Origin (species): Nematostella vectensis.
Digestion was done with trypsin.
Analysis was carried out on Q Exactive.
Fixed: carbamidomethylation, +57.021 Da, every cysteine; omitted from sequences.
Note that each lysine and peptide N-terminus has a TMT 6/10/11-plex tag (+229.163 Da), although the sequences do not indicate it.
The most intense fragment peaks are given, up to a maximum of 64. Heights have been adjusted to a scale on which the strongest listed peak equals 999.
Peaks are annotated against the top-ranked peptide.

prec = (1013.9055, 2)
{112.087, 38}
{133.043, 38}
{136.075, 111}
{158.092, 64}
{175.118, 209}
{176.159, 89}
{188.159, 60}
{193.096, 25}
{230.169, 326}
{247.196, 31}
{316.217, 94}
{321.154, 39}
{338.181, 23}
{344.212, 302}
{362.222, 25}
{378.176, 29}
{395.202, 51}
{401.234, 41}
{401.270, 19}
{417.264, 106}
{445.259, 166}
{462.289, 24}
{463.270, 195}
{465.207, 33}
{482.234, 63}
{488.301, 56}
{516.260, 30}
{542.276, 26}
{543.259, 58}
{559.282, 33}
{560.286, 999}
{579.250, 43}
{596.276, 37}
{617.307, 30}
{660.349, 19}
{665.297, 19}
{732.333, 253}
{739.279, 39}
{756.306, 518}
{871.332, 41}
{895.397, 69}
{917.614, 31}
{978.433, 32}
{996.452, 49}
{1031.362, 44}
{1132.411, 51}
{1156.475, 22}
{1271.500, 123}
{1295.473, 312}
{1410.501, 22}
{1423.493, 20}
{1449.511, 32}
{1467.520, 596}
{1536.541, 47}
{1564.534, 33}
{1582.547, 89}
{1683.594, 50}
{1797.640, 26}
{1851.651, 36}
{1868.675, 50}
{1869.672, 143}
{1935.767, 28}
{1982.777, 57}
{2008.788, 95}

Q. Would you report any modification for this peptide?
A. Yes, list deamidation on N3.

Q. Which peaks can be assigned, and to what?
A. {"112.09": "Imm-R-NH3", "133.04": "Imm-C(cam)", "136.08": "Imm-Y", "158.09": "y1-NH3+", "175.12": "y1+", "230.17": "intact tag", "316.22": "a1+", "321.15": "y2-NH3+", "338.18": "y2+", "344.21": "b1+", "378.18": "y3-NH3+", "395.20": "y3+", "417.26": "a2+", "445.26": "b2+", "465.21": "y4-NH3+", "482.23": "y4+", "542.28": "b3-H2O+", "543.26": "b3-NH3+", "560.29": "b3+", "579.25": "y5-NH3+", "596.28": "y5+", "617.31": "b4+", "732.33": "b5+", "739.28": "y6-NH3+", "756.31": "y6+", "871.33": "y7+", "895.40": "b6+", "978.43": "b7-H2O+", "996.45": "b7+", "1031.36": "y8+", "1132.41": "y9+", "1156.48": "b8+", "1271.50": "b9+", "1295.47": "y10+", "1410.50": "y11+", "1449.51": "y12-H2O+", "1467.52": "y12+", "1564.53": "y13-H2O+", "1582.55": "y13+", "1683.59": "y14+"}

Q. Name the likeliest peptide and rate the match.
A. NTN(+0.98)GDYTCDCNSGYR (99%)

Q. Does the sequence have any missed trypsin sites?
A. Zero missed sites.

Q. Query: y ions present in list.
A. y1, y2, y3, y4, y5, y6, y7, y8, y9, y10, y11, y12, y13 and y14.

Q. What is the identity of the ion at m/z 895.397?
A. m/z 895.397 represents b6+, namely the first 6 residues (NTNGDY), charge 1+.

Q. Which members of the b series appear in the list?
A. b1, b2, b3, b4, b5, b6, b7, b8 and b9.